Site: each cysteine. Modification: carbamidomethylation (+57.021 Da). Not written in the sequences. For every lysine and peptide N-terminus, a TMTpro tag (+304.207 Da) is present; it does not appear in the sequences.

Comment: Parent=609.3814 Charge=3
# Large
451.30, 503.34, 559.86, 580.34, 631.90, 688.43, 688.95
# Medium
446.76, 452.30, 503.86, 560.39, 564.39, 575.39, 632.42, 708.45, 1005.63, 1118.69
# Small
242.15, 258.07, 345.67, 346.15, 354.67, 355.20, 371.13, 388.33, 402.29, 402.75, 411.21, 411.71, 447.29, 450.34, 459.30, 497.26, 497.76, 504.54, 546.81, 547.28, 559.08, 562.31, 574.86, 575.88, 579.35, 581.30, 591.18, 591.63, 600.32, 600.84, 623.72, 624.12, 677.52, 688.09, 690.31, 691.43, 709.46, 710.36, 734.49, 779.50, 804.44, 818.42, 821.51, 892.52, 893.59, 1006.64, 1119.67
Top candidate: FVLDLLLQEK - confident
Mods: only the fixed ones
Bonds covered: 7 of 9
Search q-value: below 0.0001
Protein match: alanine transaminase (KY5_6595c, A0A291QJJ0)
Taxon: Streptomyces formicae
Order not fixed by the main ion series: V2-D4
Ions assigned:
ion	m/z
y3^2+	354.67
y4^2+	411.21
b5^2+	446.76
y1	451.30
b6^2+	503.34
b7^2+	559.86
y2-H2O	562.31
y2	580.34
y2 isotope	581.30
y9^2+	688.09
y3	708.45
y3 isotope	709.46
b4	779.50
y4-NH3	804.44
y4	821.51
b5	892.52
b5 isotope	893.59
b6	1005.63
b6 isotope	1006.64
b7	1118.69
b7 isotope	1119.67

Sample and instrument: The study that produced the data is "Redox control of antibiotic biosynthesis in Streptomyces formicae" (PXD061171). Source species: Streptomyces formicae. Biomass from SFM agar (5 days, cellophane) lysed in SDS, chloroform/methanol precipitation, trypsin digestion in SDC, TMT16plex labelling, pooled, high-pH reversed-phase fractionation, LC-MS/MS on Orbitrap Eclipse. Conditions of this sample: material: whole-cell biomass; medium: SFM agar; time: 5 days growth. Proteins were digested with trypsin. Fragment spectra were generated by CID and measured on Orbitrap Eclipse. Low-resolution MS/MS; allow 0.5 m/z on fragment masses.